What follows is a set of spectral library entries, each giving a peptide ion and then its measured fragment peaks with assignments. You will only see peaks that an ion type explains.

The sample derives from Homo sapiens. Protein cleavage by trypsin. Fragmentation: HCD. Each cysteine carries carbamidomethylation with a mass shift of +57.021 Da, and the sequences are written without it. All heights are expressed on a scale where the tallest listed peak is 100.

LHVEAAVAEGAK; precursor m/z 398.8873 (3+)
110.072	20	immonium H
129.103	48	y1-H2O
130.087	31	y1-NH3
143.119	12	int AV-CO
147.113	42	y1
171.114	9	int AV
201.088	10	int EA
201.124	8	y2-NH3
218.150	9	y2
251.151	30	b2
258.110	19	int AEG
258.145	9	y3-NH3
275.172	50	y3
350.220	10	b3
386.205	19	y4-H2O
404.215	26	y4
437.217	8	int HVEA
475.253	100	y5
479.264	11	b4
550.301	37	b5
557.294	13	y6-NH3
574.323	29	y6
593.339	11	a6
621.338	59	b6
720.410	10	b7
Posterior probability: 99%

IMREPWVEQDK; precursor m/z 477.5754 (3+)
129.102	28	y1-H2O
130.086	20	y1-NH3
147.113	35	y1
159.092	47	immonium W
217.137	29	a2
244.093	11	int QD
262.140	41	y2
314.168	12	b5(2+)
372.188	18	y3-H2O
373.172	27	y3-NH3
390.198	25	y3
407.207	17	b6(2+)
501.231	45	y4-H2O
519.241	68	y4
530.276	29	b4
569.283	12	int REPW
593.796	30	y9(2+)
618.309	79	y5
627.328	31	b5
650.315	11	y10-H2O(2+)
659.316	100	y10(2+)
785.413	20	a6
813.407	44	b6
Posterior probability: 99%

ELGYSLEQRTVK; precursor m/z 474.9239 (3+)
129.102	9	y1-H2O
130.086	11	y1-NH3
136.076	67	immonium Y
147.113	16	y1
173.128	23	int SL-CO
193.097	44	int GY-CO
201.123	8	int SL
215.139	32	a2
221.092	10	int GY
225.123	21	b2-H2O
243.134	4	b2
290.113	6	int GYS-H2O
308.124	9	int GYS
316.197	6	y5(2+)
380.719	8	y6(2+)
437.261	20	y7(2+)
471.771	6	y8-H2O(2+)
480.777	100	y8(2+)
562.308	16	y9(2+)
581.814	9	y10-H2O(2+)
590.819	76	y10(2+)
631.388	21	y5
742.420	6	y6-H2O
743.410	6	y6-NH3
760.430	34	y6
873.515	9	y7
960.546	18	y8
Posterior probability: 99%

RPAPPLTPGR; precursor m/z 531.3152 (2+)
112.087	12	immonium R-NH3
157.108	44	y1-H2O
158.092	13	y1-NH3
175.119	100	y1
215.139	15	int LT
312.166	46	y3-NH3
329.193	14	y3
369.218	42	y7(2+)
522.308	52	prec-H2O(2+)
522.801	98	prec-NH3(2+)
632.388	14	b6
640.376	18	y6
705.438	15	a7
733.434	30	b7
737.429	40	y7
808.465	15	y8
887.508	13	b9
905.518	73	y9
Posterior probability: 99%